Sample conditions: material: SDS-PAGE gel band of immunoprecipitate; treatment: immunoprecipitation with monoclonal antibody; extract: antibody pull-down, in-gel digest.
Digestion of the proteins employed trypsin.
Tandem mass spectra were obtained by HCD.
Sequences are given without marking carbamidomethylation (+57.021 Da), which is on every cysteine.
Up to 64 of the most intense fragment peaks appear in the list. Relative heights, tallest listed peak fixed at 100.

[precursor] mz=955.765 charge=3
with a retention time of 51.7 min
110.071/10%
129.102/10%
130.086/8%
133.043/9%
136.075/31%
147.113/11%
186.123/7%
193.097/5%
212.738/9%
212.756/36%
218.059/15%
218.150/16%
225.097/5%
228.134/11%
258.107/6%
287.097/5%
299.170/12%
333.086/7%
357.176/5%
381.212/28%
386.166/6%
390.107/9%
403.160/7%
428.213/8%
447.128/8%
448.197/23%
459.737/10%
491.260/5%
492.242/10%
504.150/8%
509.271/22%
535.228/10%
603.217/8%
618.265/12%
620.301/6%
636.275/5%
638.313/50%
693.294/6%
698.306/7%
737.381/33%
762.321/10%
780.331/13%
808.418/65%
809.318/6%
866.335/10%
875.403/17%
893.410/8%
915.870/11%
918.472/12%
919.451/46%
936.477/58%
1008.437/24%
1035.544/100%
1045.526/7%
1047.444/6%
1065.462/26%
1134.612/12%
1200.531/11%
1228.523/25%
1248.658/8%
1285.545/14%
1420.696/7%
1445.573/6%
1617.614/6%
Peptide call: FYHSTGSLN[+0.9840]GYGCGDNVVQAVEQYAK
Est. probability: 99%
Elemental formula: C125H181N33O43S
Theoretical neutral mass: 2864.2712 Da
Intensity explained: 91%
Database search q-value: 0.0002
Species: Homo sapiens
Measured neutral mass: 2864.273 Da
Order not fixed by the main ion series: F1-H3, G14-D15
What each peak is: y9+ 1035.544, y7+ 808.418, y8+ 936.477, y5+ 638.313, y8-NH3+ 919.451, y6+ 737.381, immonium Y 136.075, y3+ 381.212, b10+ 1065.462, b11+ 1228.523, b9+ 1008.437, b3+ 448.197, y4+ 509.271, b8-H2O+ 875.403, y2+ 218.150, GC internal 218.059, b12+ 1285.545, b7+ 780.331, y8-H2O+ 918.472, y10+ 1134.612, b5-H2O+ 618.265, VQA internal 299.170, y23-H2O++ 1200.531, VQ internal 228.134, b17++ 915.870, y1+ 147.113, y4-NH3+ 492.242, y8-H2O++ 459.737, b4+ 535.228, b16++ 866.335, b7-H2O+ 762.321, y1-H2O+ 129.102, immonium H 110.071, GCGD internal 390.107, immonium C(cam) 133.043, y1-NH3+ 130.086, y11+ 1248.658, DNVV internal 428.213, b8+ 893.410, CGDN internal 447.128, y13+ 1420.696, CGD internal 333.086, EQ internal 258.107, GDNV internal 386.166, b15++ 809.318, b15+ 1617.614, b10-H2O+ 1047.444, b6+ 693.294, y5-H2O+ 620.301, b13+ 1445.573, GDN internal 287.097, y4-H2O+ 491.260, b5+ 636.275, HS internal 225.097, VEQ internal 357.176